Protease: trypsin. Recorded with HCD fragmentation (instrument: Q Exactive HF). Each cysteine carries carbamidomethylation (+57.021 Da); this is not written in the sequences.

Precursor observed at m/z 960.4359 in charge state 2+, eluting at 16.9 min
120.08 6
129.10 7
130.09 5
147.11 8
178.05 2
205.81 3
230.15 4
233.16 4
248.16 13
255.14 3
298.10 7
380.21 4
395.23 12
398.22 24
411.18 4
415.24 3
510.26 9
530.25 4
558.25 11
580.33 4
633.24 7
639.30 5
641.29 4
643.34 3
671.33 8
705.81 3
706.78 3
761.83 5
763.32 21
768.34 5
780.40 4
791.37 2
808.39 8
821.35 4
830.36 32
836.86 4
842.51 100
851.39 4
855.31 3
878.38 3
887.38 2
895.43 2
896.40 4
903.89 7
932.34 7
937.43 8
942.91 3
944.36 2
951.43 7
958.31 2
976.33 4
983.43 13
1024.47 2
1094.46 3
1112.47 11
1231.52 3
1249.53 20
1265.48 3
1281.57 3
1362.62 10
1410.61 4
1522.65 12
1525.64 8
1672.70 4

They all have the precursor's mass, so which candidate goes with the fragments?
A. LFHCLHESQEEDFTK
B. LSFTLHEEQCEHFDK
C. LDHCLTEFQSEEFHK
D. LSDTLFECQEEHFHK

A: LFHCLHESQEEDFTK.

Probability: 0.99
Peak identities: {"y1": 147.11, "y2": 248.16, "y3": 395.23, "y4": 510.26, "y5": 639.30, "y6": 768.34, "y7": 896.40, "y8": 983.43, "y9": 1112.47, "y10": 1249.53, "y11": 1362.62, "y12": 1522.65, "y12(2+)": 761.83, "y13(2+)": 830.36, "y14(2+)": 903.89, "b3": 398.22, "b4": 558.25, "b5": 671.33, "b6": 808.39, "b7": 937.43, "b8": 1024.47, "b10": 1281.57, "b10(2+)": 641.29, "b11": 1410.61, "b11(2+)": 705.81, "b12": 1525.64, "b12(2+)": 763.32, "b13": 1672.70, "b13(2+)": 836.86, "b14(2+)": 887.38, "y1-H2O": 129.10, "y1-NH3": 130.09, "y2-H2O": 230.15, "y9-H2O": 1094.46, "y10-H2O": 1231.52, "y13-H2O(2+)": 821.35, "b3-H2O": 380.21, "a2": 233.16, "a4": 530.25, "a5": 643.34, "a6": 780.40, "p-H2O(2+)": 951.43, "int. HC": 298.10, "int. HCL": 411.18, "imm(F)": 120.08}